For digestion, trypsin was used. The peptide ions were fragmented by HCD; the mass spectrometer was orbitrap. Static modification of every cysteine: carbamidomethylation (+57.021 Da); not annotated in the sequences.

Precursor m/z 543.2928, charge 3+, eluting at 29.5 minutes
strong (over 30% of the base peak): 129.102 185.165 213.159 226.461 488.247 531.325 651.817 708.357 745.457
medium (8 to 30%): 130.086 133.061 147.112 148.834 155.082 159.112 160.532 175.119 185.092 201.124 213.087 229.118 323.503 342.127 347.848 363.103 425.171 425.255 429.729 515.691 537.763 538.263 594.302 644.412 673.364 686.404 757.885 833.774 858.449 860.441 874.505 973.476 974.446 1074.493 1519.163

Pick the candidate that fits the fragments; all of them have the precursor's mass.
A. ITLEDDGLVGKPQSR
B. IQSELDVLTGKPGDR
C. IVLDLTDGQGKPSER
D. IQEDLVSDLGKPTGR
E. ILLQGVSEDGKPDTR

C.

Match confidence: high
Annotation: 175.119 -> y1 | 185.092 -> internal PS | 185.165 -> a2 | 201.124 -> internal LD-CO | 213.159 -> b2 | 229.118 -> internal LD | 429.729 -> y8++ | 488.247 -> y4 | 537.763 -> y10++ | 538.263 -> y10++ isotope | 594.302 -> y11++ | 651.817 -> y12++ | 673.364 -> y6 | 708.357 -> y13++ | 757.885 -> y14++ | 858.449 -> y8 | 973.476 -> y9
Apparently also in the isolation window: DPETIATAIR [z=2] - 213.087 -> b2 | 342.127 -> b3 | 531.325 -> y5 | 644.412 -> y6 | 745.457 -> y7